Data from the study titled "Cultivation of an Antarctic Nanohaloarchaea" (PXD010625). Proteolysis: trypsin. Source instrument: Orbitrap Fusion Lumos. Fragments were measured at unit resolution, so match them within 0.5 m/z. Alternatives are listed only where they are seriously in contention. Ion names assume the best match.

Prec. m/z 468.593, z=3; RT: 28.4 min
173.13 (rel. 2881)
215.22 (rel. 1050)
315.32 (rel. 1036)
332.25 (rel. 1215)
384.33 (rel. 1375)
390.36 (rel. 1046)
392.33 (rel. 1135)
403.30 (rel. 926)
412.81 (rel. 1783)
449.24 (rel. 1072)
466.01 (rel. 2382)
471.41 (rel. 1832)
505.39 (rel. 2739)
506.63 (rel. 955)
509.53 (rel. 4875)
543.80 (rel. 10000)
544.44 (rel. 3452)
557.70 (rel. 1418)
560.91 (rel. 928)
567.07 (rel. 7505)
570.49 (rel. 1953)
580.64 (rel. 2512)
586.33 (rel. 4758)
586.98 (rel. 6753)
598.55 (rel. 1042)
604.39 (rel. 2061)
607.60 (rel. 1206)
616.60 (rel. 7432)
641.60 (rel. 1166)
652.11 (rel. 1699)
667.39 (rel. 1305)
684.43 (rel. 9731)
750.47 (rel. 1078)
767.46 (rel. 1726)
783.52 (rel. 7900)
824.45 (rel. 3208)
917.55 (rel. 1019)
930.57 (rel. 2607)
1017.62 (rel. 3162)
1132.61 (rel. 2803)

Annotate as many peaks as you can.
[(315.32, "y3+ +PAK"), (471.41, "y4+ +R"), (570.49, "y5+ +V"), (684.43, "y6+ +N"), (783.52, "y7+ +V"), (392.33, "y7++"), (930.57, "y8+ +F"), (466.01, "y8++"), (1017.62, "y9+ +S"), (509.53, "y9++"), (1132.61, "y10+ +D"), (567.07, "y10++"), (616.60, "y11++ +V"), (652.11, "y12++ +A"), (173.13, "b2+ +TA"), (667.39, "y6-NH3+"), (607.60, "y11-H2O++")]

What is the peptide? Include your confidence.
TAVDSFVNVRPAK
ID confidence: 0.99

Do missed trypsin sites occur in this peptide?
Zero.

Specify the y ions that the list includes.
y3, y4, y5, y6, y7, y8, y9, y10, y11 and y12.

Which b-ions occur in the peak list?
b2.

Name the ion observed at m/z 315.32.
It is y3+ at m/z 315.32: the last 3 residues (PAK), charge 1+.